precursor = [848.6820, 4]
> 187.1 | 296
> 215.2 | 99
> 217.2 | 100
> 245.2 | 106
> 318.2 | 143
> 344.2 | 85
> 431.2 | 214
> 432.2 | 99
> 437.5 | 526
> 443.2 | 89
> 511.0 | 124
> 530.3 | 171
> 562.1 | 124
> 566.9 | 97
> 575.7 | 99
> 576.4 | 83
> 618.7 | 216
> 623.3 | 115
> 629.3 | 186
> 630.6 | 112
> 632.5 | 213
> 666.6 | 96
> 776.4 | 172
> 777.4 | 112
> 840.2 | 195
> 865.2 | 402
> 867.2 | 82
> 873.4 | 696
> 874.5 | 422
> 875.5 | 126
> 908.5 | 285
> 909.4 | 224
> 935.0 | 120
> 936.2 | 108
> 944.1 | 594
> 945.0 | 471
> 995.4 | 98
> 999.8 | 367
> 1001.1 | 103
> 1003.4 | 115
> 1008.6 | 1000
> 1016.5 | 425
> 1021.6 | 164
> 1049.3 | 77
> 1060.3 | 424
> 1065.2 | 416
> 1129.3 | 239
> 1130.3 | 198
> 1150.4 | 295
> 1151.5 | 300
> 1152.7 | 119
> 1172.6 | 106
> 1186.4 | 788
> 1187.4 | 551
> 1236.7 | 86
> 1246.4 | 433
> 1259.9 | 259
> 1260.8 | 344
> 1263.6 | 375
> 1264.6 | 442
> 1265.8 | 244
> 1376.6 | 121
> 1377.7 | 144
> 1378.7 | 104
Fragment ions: 318.2 y3+; 431.2 y4+; 530.3 y5+; 629.3 y6+; 776.4 y7+; 873.4 y8+; 511.0 y9++; 1264.6 y11+; 865.2 y15++; 1008.6 y18++; 1065.2 y19++; 1021.6 y26+++; 215.2 b2+; 1003.4 b8+; 1150.4 b9+; 575.7 b9++; 1263.6 b10+; 632.5 b10++; 1376.6 b11+; 1016.5 b17++; 1129.3 b19++; 1186.4 b20++; 187.1 a2+; 437.5 b7++ or y8++; 1259.9 y22++ or b21++; 777.4 y7+ isotope; 874.5 y8+ isotope
Possible peptides: {"TLDSWRDEFLIQASPRDPEN[Deamidated]FPFVVLGNK": "possible", "TLDSWRDEFLIQ[Deamidated]ASPRDPENFPFVVLGNK": "unlikely", "TLDSWRDEFLIQASPRDPENFPFVVLGNK at M+1": "unlikely"}
Protein match: Ras-related protein Rab-7a (RAB7A, P51149) | Protein positions: 98-126 | Measured neutral mass: 3390.699 Da

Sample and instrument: Species in the dataset: Homo sapiens and Human coronavirus OC43. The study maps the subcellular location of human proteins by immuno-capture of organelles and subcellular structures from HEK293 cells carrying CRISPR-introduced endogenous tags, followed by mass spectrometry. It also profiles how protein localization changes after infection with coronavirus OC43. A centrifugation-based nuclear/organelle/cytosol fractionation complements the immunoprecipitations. Sample details: strain: HEK293; material: cells. Proteolysis was carried out with trypsin. Spectra from Orbitrap Fusion Lumos, fragmentation method HCD. Low-resolution MS/MS; allow 0.5 m/z on fragment masses.